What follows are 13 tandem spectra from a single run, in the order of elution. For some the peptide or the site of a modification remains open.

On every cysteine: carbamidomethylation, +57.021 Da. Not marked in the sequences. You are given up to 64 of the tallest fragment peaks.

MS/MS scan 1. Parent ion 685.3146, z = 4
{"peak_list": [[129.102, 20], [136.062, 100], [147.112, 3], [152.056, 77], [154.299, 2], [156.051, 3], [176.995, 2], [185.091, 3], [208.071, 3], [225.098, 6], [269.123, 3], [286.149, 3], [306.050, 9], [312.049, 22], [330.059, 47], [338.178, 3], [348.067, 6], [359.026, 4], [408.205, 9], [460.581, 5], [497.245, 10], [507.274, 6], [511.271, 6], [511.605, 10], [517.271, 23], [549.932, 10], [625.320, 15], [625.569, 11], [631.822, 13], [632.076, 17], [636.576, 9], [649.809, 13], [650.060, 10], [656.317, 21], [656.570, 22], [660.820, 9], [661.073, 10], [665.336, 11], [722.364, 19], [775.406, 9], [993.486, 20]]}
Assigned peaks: 993.486 -> y11, 129.102 -> y1-H2O, 722.364 -> y8, 665.336 -> y7, 497.245 -> y11++, 661.073 -> prec-H3PO4++++ M+1, 408.205 -> y4, 660.820 -> prec-H3PO4++++, 507.274 -> y5, 286.149 -> b2, 269.123 -> b2-NH3, 147.112 -> y1
Best hit: ERPVQS(+79.97)LKTSRDTS(+79.97)PSSGSAVSSSK (0.25) / ERPVQSLKTS(+79.97)RDTS(+79.97)PSSGSAVSSSK (0.20) / ERPVQSLKT(+79.97)SRDTS(+79.97)PSSGSAVSSSK (0.10) / ERPVQS(+79.97)LKTS(+79.97)RDTSPSSGSAVSSSK (0.05)

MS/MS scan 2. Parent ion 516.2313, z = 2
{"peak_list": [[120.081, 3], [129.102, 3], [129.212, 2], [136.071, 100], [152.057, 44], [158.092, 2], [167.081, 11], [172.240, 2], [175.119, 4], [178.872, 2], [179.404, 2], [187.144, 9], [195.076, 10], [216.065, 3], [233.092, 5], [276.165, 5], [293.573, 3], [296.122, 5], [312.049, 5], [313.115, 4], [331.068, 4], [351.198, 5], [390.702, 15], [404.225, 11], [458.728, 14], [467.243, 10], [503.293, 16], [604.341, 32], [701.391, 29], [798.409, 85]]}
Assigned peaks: 604.341 -> y5, 701.391 -> y6, 503.293 -> y4, 404.225 -> y3, 467.243 -> prec-H3PO4++, 233.092 -> b2-H3PO4, 276.165 -> y2, 351.198 -> y6++, 175.119 -> y1, 331.068 -> b2, 158.092 -> y1-NH3
Best hit: YS(+79.97)PTVQTR (0.99)
Calculated mass: 1030.4485 Da; Protein's organism: Homo sapiens

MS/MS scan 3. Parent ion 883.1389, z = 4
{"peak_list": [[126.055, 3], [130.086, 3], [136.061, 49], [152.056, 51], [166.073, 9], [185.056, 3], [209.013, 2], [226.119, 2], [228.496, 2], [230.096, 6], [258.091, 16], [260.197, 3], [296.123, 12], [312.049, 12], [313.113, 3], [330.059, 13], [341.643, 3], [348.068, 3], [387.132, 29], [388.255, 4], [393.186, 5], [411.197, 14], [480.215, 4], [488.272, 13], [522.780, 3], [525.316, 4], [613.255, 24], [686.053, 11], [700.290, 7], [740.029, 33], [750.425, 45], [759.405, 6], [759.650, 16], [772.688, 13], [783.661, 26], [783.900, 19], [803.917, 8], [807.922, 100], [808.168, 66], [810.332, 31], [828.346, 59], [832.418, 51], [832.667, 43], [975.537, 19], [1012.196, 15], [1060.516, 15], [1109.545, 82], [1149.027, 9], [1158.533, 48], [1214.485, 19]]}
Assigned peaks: 1109.545 -> y21-H3PO4++, 828.346 -> b8, 1158.533 -> y21++, 750.425 -> y6, 810.332 -> b8-H2O, 387.132 -> int(PCE), 613.255 -> b6, 975.537 -> y8, 1214.485 -> b11, 411.197 -> b4, 488.272 -> y8++, 772.688 -> y21+++, 700.290 -> b7, 393.186 -> b4-H2O, 525.316 -> y4, 480.215 -> b5-H2O, 388.255 -> y3, 341.643 -> b7-H2O++, 522.780 -> y9-H3PO4++, 260.197 -> y2, 130.086 -> y1-NH3
Best hit: HSSVSDSQPCEPPSVGTEYSQGAS(+79.97)PQPQHQLK (0.80)

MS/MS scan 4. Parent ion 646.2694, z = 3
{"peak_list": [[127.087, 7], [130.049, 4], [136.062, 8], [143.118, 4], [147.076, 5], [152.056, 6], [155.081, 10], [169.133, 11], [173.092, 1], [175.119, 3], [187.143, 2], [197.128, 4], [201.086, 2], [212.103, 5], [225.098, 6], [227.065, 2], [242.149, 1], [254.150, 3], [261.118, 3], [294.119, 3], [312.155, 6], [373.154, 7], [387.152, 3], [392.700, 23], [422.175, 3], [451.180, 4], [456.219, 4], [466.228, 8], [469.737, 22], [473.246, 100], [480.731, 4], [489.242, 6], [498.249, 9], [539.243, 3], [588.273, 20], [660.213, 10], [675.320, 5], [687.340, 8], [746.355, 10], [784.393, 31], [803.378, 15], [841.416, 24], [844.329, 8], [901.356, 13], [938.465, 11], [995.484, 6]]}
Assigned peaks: 473.246 -> y4, 784.393 -> y7, 841.416 -> y8, 392.700 -> y7++, 469.737 -> y9++, 588.273 -> y5, 901.356 -> b9-H3PO4, 169.133 -> int(PV-CO), 938.465 -> y9, 155.081 -> int(GP), 660.213 -> b6-H3PO4, 498.249 -> y10++, 844.329 -> b8-H3PO4, 466.228 -> int(PGPVD), 687.340 -> y6, 127.087 -> int(GP-CO), 995.484 -> y10, 225.098 -> b2, 312.155 -> int(PVD), 489.242 -> y10-H2O++, 212.103 -> int(GPG), 197.128 -> int(PV), 456.219 -> y4-NH3, 451.180 -> b9-H3PO4++, 422.175 -> b4-H3PO4, 387.152 -> b7-H3PO4++, 175.119 -> y1, 294.119 -> b3-H3PO4, 254.150 -> int(GPV), 242.149 -> int(LAG)
Best hit: SHS(+79.97)QAS(+79.97)LAGPGPVDPSNR (0.90) / S(+79.97)HSQAS(+79.97)LAGPGPVDPSNR (0.05)
Calculated mass: 1935.7877 Da; Protein's organism: Homo sapiens

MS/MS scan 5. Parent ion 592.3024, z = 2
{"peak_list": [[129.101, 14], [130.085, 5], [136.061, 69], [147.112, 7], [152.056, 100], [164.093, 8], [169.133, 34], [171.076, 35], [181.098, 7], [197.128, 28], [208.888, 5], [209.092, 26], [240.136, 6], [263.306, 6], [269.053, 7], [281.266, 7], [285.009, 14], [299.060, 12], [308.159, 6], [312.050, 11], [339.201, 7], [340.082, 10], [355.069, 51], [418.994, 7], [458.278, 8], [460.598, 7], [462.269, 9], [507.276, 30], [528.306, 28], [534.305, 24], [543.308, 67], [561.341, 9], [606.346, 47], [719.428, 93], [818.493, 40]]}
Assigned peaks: 719.428 -> y7, 543.308 -> prec-H3PO4++, 606.346 -> y6, 818.493 -> y8, 171.076 -> b2-H3PO4, 169.133 -> int(PV-CO), 507.276 -> y5, 197.128 -> int(PV), 129.101 -> y1-H2O, 458.278 -> y9++, 147.112 -> y1, 269.053 -> b2, 130.085 -> y1-NH3
Best hit: S(+79.97)TPVIVSATTK (0.60) / ST(+79.97)PVIVSATTK (0.40)
Protein's organism: Homo sapiens

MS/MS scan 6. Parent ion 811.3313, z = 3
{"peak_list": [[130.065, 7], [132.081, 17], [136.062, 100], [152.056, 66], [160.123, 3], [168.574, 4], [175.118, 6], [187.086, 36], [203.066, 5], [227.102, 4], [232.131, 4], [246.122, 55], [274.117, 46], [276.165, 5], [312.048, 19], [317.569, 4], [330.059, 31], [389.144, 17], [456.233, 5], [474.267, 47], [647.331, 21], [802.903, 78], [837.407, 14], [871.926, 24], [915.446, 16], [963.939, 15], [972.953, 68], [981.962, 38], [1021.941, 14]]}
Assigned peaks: 802.903 -> y15-H3PO4++, 246.122 -> a2, 474.267 -> y4, 274.117 -> b2, 647.331 -> y12-H3PO4++, 389.144 -> b3, 175.118 -> y1, 456.233 -> y9-H3PO4++, 276.165 -> y2
Best hit: SWDSSS(+79.97)PVDRPEPEAAS(+79.97)PTTR (0.60) / SWDS(+79.97)SSPVDRPEPEAAS(+79.97)PTTR (0.20) / SWDSS(+79.97)SPVDRPEPEAAS(+79.97)PTTR (0.10)
Protein's organism: Homo sapiens

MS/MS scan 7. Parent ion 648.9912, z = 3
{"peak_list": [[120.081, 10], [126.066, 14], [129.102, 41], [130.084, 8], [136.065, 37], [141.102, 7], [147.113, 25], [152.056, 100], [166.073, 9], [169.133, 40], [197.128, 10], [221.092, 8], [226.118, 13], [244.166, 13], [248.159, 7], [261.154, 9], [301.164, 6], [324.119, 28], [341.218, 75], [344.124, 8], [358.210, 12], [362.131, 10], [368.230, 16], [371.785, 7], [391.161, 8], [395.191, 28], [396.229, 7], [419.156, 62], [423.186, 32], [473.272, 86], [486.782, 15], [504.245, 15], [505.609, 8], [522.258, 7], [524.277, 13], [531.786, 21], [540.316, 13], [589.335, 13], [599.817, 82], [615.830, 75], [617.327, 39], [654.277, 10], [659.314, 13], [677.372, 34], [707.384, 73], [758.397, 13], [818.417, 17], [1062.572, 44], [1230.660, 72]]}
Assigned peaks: 473.272 -> y4, 615.830 -> y12++, 707.384 -> y6, 1230.660 -> y12, 1062.572 -> y10, 129.102 -> y1-H2O, 617.327 -> b6-H3PO4, 147.113 -> y1, 531.786 -> y10++, 818.417 -> y7-NH3, 504.245 -> b5-H3PO4, 226.118 -> int(PAG), 358.210 -> y3-H2O, 130.084 -> y1-NH3, 248.159 -> y2
Best hit: IS(+79.97)TYGLPAGGIQPHPQTK (0.55) / IST(+79.97)YGLPAGGIQPHPQTK (0.35)
Protein's organism: Homo sapiens

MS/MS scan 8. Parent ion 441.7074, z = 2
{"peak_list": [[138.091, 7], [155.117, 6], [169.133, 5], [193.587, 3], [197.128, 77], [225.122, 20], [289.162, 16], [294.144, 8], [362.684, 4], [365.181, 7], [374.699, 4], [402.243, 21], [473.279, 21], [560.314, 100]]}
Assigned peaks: 560.314 -> y6, 402.243 -> y4, 473.279 -> y5, 225.122 -> b2-H3PO4, 289.162 -> y3
Best hit: (+42.01)-S(+79.97)ISALGGR (0.99)
Calculated mass: 881.4008 Da; Protein's organism: Homo sapiens

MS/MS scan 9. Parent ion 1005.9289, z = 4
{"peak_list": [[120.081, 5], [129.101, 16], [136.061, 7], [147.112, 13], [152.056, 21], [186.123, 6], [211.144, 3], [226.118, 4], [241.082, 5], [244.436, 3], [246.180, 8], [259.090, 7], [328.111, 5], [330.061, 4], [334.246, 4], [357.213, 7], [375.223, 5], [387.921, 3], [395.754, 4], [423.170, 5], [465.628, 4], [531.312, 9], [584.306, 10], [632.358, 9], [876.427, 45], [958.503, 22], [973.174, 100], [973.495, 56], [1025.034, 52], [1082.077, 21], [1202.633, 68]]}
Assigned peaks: 876.427 -> y8, 129.101 -> y1-H2O, 147.112 -> y1, 584.306 -> b6, 632.358 -> y6, 531.312 -> y5, 246.180 -> y2, 357.213 -> y3-H2O, 375.223 -> y3
Best hit: VQGEAVS(+79.97)NIQENTQT(+79.97)PTVQEESEEEEVDETGVEVK (0.15) / VQGEAVSNIQENTQT(+79.97)PTVQEES(+79.97)EEEEVDETGVEVK (0.15) / VQGEAVSNIQENT(+79.97)QT(+79.97)PTVQEESEEEEVDETGVEVK (0.05) / VQGEAVSNIQENTQT(+79.97)PT(+79.97)VQEESEEEEVDETGVEVK (0.05)

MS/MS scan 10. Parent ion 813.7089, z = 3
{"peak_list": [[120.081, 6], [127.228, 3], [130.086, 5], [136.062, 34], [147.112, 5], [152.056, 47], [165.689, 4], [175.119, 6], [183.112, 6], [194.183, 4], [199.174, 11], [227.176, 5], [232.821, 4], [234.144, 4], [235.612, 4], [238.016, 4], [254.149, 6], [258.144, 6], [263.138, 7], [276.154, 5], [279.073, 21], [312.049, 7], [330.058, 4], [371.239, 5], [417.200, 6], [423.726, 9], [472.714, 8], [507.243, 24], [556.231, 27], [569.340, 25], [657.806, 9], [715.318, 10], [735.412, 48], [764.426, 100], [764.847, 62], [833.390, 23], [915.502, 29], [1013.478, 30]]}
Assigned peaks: 735.412 -> y7-H3PO4, 1013.478 -> y9-H3PO4, 556.231 -> y9++, 569.340 -> y5, 507.243 -> y9-H3PO4++, 833.390 -> y7, 417.200 -> y7++, 175.119 -> y1, 371.239 -> y3, 227.176 -> b2
Best hit: LLEENETEAVTVPT(+79.97)PS(+79.97)PTPVR (0.90)
Calculated mass: 2438.1019 Da; Protein's organism: Homo sapiens

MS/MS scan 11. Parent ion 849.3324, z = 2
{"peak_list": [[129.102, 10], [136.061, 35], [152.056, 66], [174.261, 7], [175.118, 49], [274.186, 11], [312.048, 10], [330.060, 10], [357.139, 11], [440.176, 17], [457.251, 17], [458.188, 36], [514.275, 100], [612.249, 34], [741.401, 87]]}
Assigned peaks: 514.275 -> y6-H3PO4, 741.401 -> y9-H3PO4, 175.118 -> y1, 612.249 -> y6, 440.176 -> b5-H3PO4, 457.251 -> y5-H3PO4, 274.186 -> y2, 357.139 -> b4
Best hit: (-17.03)-QSSAT(+79.97)SSFGGLGGGS(+79.97)VR (0.35) / (-17.03)-QSSATSS(+79.97)FGGLGGGS(+79.97)VR (0.25) / (-17.03)-QSSATS(+79.97)SFGGLGGGS(+79.97)VR (0.20)
Protein's organism: Homo sapiens

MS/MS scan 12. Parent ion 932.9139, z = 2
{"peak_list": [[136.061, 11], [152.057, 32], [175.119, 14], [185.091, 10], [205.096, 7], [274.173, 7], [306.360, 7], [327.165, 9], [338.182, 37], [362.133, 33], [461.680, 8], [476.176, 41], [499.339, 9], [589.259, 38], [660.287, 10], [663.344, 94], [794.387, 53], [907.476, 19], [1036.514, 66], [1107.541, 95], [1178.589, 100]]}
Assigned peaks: 1178.589 -> y10, 1107.541 -> y9, 663.344 -> y5, 1036.514 -> y8, 794.387 -> y6, 476.176 -> b4-H3PO4, 589.259 -> b5-H3PO4, 338.182 -> y2, 362.133 -> b3-H3PO4, 907.476 -> y7, 175.119 -> y1
Best hit: S(+79.97)YENLAAEIMPVEYR (0.99)
Calculated mass: 1863.8114 Da; Protein's organism: Homo sapiens

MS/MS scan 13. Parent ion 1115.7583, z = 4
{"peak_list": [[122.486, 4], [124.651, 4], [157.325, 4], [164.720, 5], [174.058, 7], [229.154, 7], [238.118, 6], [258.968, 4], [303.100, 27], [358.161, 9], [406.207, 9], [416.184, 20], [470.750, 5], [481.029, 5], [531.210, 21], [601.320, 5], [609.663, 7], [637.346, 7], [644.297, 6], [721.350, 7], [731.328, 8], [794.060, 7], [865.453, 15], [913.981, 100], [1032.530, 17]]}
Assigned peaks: 913.981 -> y17++, 303.100 -> b2, 531.210 -> b4, 416.184 -> b3, 1032.530 -> y20-H3PO4++, 865.453 -> y16++, 358.161 -> int(ELD), 731.328 -> b6, 174.058 -> b1, 721.350 -> y20+++, 609.663 -> y17+++, 229.154 -> y2-NH3, 644.297 -> b5, 601.320 -> y5
Best hit: (+42.01)-MELDLSPPHLSSS(+79.97)PEDLCPAPGT(+79.97)PPGTPRPPDTPLPEEVK (0.45) / (+42.01)-MELDLSPPHLSS(+79.97)SPEDLCPAPGT(+79.97)PPGTPRPPDTPLPEEVK (0.10) / (+42.01)-MELDLSPPHLS(+79.97)SSPEDLCPAPGT(+79.97)PPGTPRPPDTPLPEEVK (0.10) / (+42.01)-MELDLSPPHLSS(+79.97)S(+79.97)PEDLCPAPGTPPGTPRPPDTPLPEEVK (0.05)

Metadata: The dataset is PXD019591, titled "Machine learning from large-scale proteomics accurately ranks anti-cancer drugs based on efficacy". The specimen is from Homo sapiens. Recorded for this sample: material: cancer cell line. Proteolytic enzyme: trypsin. Data were collected on Q Exactive Plus.